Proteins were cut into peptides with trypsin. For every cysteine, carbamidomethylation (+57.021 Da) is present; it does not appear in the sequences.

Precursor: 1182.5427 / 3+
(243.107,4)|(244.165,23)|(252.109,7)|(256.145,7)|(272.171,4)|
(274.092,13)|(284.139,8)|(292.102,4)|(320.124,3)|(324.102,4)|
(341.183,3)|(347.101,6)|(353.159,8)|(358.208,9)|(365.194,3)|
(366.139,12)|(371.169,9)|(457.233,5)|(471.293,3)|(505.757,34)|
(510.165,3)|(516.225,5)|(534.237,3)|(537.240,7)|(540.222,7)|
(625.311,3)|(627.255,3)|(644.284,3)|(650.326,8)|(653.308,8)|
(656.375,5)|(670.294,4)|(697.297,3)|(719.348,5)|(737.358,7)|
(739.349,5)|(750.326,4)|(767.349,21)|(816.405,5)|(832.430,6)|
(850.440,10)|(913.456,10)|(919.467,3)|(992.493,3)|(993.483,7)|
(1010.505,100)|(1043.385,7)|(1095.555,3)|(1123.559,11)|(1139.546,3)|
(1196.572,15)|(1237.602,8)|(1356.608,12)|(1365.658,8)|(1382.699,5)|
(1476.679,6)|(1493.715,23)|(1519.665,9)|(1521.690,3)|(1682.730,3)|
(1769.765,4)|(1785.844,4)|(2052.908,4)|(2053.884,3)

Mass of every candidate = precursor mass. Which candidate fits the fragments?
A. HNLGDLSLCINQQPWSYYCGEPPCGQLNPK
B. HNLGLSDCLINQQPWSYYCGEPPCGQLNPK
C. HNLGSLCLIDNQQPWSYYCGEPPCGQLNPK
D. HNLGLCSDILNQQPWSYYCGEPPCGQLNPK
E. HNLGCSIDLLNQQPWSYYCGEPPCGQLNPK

Candidate A. The b and y ion matches total 26 for A, 23 for B, 22 for C, 22 for D and 22 for E.

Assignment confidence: very high
Explained peaks: [(244.165, "y2"), (358.208, "y3"), (471.293, "y4"), (656.375, "y6"), (816.405, "y7"), (913.456, "y8"), (457.233, "y8^2"), (1010.505, "y9"), (505.757, "y9^2"), (1139.546, "y10"), (1196.572, "y11"), (1356.608, "y12"), (1519.665, "y13"), (1682.730, "y14"), (1769.765, "y15"), (2052.908, "y17"), (252.109, "b2"), (365.194, "b3"), (537.240, "b5"), (650.326, "b6"), (737.358, "b7"), (850.440, "b8"), (1123.559, "b10"), (1237.602, "b11"), (1365.658, "b12"), (1493.715, "b13"), (341.183, "y3-NH3"), (993.483, "y9-NH3"), (670.294, "y12-NH3^2"), (719.348, "b7-H2O"), (832.430, "b8-H2O"), (1476.679, "b13-NH3"), (1095.555, "a10"), (243.107, "int(NQ)"), (256.145, "int(PW-CO)"), (284.139, "int(PW)"), (324.102, "int(YC)"), (347.101, "int(CGE)"), (371.169, "int(NQQ)"), (510.165, "int(YCGE)"), (516.225, "int(CINQ)"), (534.237, "int(PWSY)"), (540.222, "int(PPCGQ)"), (653.308, "int(PPCGQL)"), (697.297, "int(PWSYY)")]